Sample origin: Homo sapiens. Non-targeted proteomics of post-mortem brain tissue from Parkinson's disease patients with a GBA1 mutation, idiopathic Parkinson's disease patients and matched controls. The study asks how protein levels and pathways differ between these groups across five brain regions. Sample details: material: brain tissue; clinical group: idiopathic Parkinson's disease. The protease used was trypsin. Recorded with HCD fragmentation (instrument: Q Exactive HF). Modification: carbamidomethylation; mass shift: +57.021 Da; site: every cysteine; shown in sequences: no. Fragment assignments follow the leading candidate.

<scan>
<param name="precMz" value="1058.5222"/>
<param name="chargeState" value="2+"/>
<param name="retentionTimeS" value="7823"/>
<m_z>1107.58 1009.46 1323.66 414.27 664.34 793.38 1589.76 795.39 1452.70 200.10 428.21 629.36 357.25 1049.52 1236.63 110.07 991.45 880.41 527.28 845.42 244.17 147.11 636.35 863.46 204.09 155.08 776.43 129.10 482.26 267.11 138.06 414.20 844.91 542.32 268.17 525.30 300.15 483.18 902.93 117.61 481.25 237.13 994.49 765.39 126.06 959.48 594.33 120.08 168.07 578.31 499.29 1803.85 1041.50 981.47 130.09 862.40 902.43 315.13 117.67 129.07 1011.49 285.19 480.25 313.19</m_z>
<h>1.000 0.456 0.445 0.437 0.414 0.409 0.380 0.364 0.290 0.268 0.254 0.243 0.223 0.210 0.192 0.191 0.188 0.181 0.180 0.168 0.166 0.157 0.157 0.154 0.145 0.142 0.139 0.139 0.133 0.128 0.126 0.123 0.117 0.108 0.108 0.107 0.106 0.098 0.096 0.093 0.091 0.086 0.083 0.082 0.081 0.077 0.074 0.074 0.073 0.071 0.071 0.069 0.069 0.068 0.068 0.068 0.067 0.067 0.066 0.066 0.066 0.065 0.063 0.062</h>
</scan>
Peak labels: 110.07 is H immonium; 120.08 is F immonium; 129.07 is b2; 129.10 is y1-H2O; 130.09 is y1-NH3; 147.11 is y1; 155.08 is GP internal; 200.10 is b3; 237.13 is VH internal; 267.11 is HE internal; 268.17 is GPL internal; 285.19 is a4; 300.15 is ALD internal; 313.19 is b4; 357.25 is y3; 414.27 is y4; 428.21 is b5; 483.18 is HESE internal; 525.30 is y5-NH3; 527.28 is b6; 542.32 is y5; 629.36 is y6; 636.35 is a7; 664.34 is b7; 765.39 is a8; 776.43 is y7; 793.38 is b8; 795.39 is y14²⁺; 844.91 is y15²⁺; 845.42 is y15²⁺ iso1; 862.40 is b9-H2O; 863.46 is y8; 880.41 is b9; 902.43 is y16²⁺; 902.93 is y16²⁺ iso1; 981.47 is a10; 991.45 is b10-H2O; 994.49 is y18²⁺; 1009.46 is b10; 1049.52 is precursor-H2O²⁺; 1107.58 is y10; 1236.63 is y11; 1323.66 is y12; 1452.70 is y13; 1589.76 is y14; 1803.85 is y16
Suggested sequence: GAALDVHESEPFSFSQGPLK
Reliability: firm
Mods: none; Chemical formula: C95H142N24O31; Theoretical neutral mass: 2115.0273 Da; Precursor error: +1.2 ppm; Backbone bonds with an ion: 16 of 19; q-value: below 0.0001; Residues the ladder does not order: G1-A2, P11-F12, P18-L19